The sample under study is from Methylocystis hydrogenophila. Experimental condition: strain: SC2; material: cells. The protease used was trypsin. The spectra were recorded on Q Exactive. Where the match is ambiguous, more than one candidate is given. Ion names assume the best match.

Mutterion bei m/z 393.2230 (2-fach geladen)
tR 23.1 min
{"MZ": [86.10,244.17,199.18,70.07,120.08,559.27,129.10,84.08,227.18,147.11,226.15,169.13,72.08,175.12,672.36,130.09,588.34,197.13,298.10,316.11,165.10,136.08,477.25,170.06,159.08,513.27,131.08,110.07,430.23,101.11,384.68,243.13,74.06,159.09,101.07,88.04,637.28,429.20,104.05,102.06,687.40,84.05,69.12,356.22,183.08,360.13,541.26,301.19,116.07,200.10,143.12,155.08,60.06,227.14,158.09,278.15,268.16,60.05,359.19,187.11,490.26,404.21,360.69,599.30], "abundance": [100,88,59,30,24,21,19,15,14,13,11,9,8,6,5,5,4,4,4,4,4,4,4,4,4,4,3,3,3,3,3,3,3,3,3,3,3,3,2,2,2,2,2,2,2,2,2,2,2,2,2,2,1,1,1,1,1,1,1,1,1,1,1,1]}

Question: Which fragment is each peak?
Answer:
| m/z | ion |
|---|---|
| 147.11 | y1 |
| 244.17 | y2 |
| 359.19 | y3 |
| 430.23 | y4 |
| 559.27 | y5 |
| 672.36 | y6 |
| 227.18 | b2 |
| 356.22 | b3 |
| 129.10 | y1-H2O |
| 130.09 | y1-NH3 |
| 226.15 | y2-H2O |
| 227.14 | y2-NH3 |
| 541.26 | y5-H2O |
| 199.18 | a2 |
| 243.13 | internal-IE |
| 298.10 | internal-EAD-H2O |
| 316.11 | internal-EAD |
| 429.20 | internal-IEAD |
| 70.07 | imm(P) |
| 84.05 | imm(E-H2O) |
| 84.08 | imm(K-NH3) |
| 86.10 | imm(L/I) |
| 88.04 | imm(D) |
| 101.11 | imm(K) |
| 102.06 | imm(E) |

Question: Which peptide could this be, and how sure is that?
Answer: LIEADPK (confident)

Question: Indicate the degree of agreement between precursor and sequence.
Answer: Since the calculated m/z is 393.2238, the error works out to -2.1 ppm.

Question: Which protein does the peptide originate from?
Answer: DsbA family protein (F7D13_02950, A0ABX6EI06, Methylocystis rosea), residues 127 to 133 (not unique: other genes encoding it, 1).

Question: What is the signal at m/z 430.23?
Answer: The m/z 430.23 peak is y4, meaning the last 4 residues (ADPK), charge 1+.

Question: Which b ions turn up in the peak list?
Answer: b2 and b3.